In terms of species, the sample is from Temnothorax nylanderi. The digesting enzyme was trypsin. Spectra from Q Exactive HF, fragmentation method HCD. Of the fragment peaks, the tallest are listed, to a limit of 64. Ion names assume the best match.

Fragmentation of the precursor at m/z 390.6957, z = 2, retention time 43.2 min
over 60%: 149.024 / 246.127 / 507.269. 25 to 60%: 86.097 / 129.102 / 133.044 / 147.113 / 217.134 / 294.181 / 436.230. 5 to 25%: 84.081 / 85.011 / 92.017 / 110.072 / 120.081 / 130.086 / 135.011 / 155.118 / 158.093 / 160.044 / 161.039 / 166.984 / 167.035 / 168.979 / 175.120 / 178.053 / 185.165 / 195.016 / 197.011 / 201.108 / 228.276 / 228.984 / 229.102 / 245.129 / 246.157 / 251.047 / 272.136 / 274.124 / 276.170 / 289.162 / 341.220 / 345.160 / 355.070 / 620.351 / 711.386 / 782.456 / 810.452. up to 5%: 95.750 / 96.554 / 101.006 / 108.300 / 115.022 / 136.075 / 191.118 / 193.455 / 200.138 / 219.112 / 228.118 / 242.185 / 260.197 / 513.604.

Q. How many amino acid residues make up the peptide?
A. Number of residues: 7.

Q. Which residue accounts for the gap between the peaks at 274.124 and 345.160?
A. The two peaks differ by 71.036; this matches alanine (A), residue mass 71.037.

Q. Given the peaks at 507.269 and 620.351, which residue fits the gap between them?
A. Gap of 113.082 observed, consistent with residue mass 113.084 for leucine or isoleucine (L/I).

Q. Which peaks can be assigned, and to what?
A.
86.10	L/I immonium
120.08	F immonium
133.04	a1
158.09	y1-NH3
175.12	y1
191.12	internal AF-CO
219.11	internal AF
246.13	a2
272.14	y3-NH3
274.12	b2
289.16	y3
345.16	b3
436.23	y4
507.27	y5
620.35	y6

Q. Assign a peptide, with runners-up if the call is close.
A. C[Carbamidomethyl]LAFGGR (0.98)

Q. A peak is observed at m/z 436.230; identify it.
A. m/z 436.230 = y4; the last 4 residues (FGGR), charge 1+.